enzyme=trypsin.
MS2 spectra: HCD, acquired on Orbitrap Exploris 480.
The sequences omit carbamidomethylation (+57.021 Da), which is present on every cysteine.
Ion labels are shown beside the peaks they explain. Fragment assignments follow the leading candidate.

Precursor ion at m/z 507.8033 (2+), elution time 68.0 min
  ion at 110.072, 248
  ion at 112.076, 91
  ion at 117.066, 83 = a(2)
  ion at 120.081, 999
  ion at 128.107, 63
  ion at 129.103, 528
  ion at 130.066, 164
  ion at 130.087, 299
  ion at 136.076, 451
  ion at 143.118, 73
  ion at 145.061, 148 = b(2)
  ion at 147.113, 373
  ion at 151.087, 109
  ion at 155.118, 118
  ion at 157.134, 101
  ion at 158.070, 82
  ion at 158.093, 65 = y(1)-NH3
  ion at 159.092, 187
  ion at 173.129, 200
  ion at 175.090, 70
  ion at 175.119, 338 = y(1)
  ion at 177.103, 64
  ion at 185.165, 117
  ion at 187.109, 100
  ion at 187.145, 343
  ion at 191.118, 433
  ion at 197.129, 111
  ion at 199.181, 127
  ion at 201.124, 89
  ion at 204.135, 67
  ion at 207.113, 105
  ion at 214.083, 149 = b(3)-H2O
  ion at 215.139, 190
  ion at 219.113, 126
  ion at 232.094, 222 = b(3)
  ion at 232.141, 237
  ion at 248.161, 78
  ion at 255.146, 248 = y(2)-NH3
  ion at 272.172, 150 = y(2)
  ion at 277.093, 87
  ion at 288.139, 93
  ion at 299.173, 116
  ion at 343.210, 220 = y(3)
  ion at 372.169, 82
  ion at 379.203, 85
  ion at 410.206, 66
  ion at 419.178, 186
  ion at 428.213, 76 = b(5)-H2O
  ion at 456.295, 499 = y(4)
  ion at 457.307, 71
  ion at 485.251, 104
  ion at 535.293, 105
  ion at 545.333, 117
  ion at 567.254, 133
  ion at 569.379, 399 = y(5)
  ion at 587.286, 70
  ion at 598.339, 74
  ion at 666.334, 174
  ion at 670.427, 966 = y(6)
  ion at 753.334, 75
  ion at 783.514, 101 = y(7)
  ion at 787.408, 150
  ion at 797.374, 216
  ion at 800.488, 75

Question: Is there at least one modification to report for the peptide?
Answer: No modifications to list.

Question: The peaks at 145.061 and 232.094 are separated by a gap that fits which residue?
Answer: Peak-to-peak difference 87.033; matches serine (S), residue mass 87.032.

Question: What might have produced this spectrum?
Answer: SGSITILAPR
Confidence in the match: very high, 99%

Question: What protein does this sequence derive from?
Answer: LIM zinc-binding domain-containing protein (A0A8R1WIM7), residues 205 to 214; it is shared, with other genes numbering 1.